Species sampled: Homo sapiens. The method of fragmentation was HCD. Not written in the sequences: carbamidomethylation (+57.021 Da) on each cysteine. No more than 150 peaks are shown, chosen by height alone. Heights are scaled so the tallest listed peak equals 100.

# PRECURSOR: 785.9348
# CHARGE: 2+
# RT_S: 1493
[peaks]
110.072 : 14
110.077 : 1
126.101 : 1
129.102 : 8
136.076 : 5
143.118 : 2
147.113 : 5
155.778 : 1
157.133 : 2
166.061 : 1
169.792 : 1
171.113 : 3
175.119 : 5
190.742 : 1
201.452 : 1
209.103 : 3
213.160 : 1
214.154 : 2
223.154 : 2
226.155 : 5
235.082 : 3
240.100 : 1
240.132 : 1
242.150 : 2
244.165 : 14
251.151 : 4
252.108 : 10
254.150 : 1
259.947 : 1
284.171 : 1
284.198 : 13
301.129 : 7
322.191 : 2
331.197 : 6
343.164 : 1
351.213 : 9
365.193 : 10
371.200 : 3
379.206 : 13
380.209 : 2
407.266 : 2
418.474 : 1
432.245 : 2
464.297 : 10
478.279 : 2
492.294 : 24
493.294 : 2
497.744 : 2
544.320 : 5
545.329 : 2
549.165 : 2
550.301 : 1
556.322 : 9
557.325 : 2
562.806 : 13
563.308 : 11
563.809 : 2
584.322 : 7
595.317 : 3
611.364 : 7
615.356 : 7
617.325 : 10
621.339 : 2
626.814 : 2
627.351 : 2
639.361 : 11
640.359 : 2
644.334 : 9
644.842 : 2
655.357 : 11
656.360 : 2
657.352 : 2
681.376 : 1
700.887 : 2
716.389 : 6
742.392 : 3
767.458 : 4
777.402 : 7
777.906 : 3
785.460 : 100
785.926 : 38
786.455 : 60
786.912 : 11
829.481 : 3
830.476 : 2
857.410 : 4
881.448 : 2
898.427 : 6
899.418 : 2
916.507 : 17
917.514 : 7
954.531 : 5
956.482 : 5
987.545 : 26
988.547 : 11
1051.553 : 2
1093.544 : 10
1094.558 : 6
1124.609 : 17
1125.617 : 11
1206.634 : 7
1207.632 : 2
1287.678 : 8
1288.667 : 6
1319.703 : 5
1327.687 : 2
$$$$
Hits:
#1 GLIYHASLVGQTSPK, high
Modified residues: none | Formula: C71H115N19O21 | Precursor error: +2.3 ppm | Share of listed intensity explained: 38% | Bonds covered: 12 of 14 | Source protein: Nucleolar protein 58 (NOP58, Q9Y2X3) | Residues: 339-353 | Taxon: Homo sapiens | Precursor neutral mass: 1569.855 Da | Order not fixed by the main ion series: G1-L2, G10-Q11
Fragment ions: 110.07 = imm H; 129.10 = y1-H2O; 136.08 = imm Y; 143.12 = a2; 147.11 = y1; 171.11 = b2; 209.10 = int(HA); 213.16 = int(LV); 226.16 = y2-H2O; 244.17 = y2; 284.20 = b3; 301.13 = int(YH); 331.20 = y3; 432.25 = y4; 556.32 = a5; 557.33 = a5 iso1; 562.81 = y11^2+; 563.31 = y11^2+ iso1; 563.81 = y11^2+ iso2; 584.32 = b5; 617.33 = y6; 644.33 = y12^2+; 655.36 = b6; 656.36 = b6 iso1; 700.89 = y13^2+; 716.39 = y7; 742.39 = b7; 829.48 = y8; 916.51 = y9; 917.51 = y9 iso1; 954.53 = b9; 987.55 = y10; 988.55 = y10 iso1; 1124.61 = y11; 1125.62 = y11 iso1; 1287.68 = y12; 1327.69 = b13